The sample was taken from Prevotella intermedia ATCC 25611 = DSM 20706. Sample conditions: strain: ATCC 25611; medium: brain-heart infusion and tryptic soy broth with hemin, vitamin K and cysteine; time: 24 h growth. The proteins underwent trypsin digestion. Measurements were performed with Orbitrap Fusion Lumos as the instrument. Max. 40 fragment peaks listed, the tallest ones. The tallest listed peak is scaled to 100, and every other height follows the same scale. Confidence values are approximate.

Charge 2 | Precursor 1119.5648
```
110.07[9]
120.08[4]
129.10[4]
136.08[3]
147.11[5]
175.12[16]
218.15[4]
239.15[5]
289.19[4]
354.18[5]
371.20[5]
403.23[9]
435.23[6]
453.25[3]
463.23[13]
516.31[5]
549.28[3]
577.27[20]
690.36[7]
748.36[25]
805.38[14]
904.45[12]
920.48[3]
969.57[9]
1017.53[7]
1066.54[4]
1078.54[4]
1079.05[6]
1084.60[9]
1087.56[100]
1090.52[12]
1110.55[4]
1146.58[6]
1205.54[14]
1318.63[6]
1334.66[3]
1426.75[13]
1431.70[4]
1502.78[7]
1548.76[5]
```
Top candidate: VRDVYDINDDLIVM[+15.9949]VATDR
ID confidence: fairly high
Alternatives: none in contention
Mods: oxidation on M14; Elemental formula: C95H156N26O34S; Theoretical neutral mass: 2237.0998 Da; Mass error: +6.8 ppm; Intensity explained: 60%; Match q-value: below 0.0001; Source protein: Phosphoribosylaminoimidazole-succinocarboxamide synthase (purC, A0A2M8TSY7); Position in protein: 22-40; Protein's organism: Prevotella intermedia; Observed mass: 2237.115 Da
Marked peaks: precursor-64^2+ = 1087.56 | b6 = 748.36 | y1 = 175.12 | b10 = 1205.54 | y13-64 = 1426.75 | b9 = 1090.52 | y10-64 = 1084.60 | y9-64 = 969.57 | b11 = 1318.63 | b3 = 371.20 | b3-17 = 354.18 | b2-17 = 239.15 | precursor-18^2+ = 1110.55 | b12 = 1431.70 | immonium Y = 136.08 | y8 = 920.48 | b4-17 = 453.25